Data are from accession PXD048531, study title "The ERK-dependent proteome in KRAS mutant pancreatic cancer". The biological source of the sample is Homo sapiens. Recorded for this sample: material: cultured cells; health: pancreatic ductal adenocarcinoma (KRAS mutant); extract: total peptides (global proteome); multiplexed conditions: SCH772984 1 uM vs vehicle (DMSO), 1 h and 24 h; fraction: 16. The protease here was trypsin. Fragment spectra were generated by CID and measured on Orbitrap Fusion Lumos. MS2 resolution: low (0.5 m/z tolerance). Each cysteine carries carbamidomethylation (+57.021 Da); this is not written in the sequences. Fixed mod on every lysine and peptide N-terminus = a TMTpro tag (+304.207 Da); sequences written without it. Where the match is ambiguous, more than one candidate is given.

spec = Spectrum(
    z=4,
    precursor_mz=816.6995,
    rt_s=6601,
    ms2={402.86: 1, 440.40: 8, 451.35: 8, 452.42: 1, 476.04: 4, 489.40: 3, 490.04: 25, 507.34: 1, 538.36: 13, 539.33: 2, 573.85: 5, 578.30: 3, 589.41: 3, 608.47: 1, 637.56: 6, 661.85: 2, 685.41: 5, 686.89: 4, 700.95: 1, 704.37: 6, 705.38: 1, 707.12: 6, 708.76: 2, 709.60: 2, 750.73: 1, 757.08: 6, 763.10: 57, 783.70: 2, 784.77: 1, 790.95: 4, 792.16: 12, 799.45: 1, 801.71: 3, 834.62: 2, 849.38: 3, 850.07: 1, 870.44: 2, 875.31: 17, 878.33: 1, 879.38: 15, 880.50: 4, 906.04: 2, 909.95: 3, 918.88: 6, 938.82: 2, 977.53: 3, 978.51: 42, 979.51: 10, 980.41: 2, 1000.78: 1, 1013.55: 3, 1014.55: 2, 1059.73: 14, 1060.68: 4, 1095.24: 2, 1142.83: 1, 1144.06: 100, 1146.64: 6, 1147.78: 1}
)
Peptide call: TTAEDGVPAPPLLDPIVQQFGQFSK [high]
Modifications: only the fixed ones | Calculated mass: 3262.7735 Da | Precursor mass error: -1.4 ppm | Intensity explained: 61% | Bonds covered: 10 of 24 | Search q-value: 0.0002 | Protein: Death-inducer obliterator 1 (DIDO1, Q9BTC0) | Protein positions: 1348-1372 | Protein's organism: Homo sapiens | Precursor neutral mass: 3262.769 Da
Labelled peaks:
* 1144.06 = y18(2+)
* 978.51 = b7
* 490.04 = b7(2+)
* 879.38 = b6
* 1059.73 = y16(2+)
* 538.36 = y2
* 792.16 = y11(2+)
* 979.51 = b7 M+1
* 440.40 = b6(2+)
* 451.35 = y1
* 1146.64 = b9
* 685.41 = y3
* 880.50 = b6 M+1
* 686.89 = y9(2+)
* 578.30 = b3
* 849.38 = y12(2+)
* 539.33 = y2 M+1
* 1147.78 = b9 M+1
* 452.42 = y1 M+1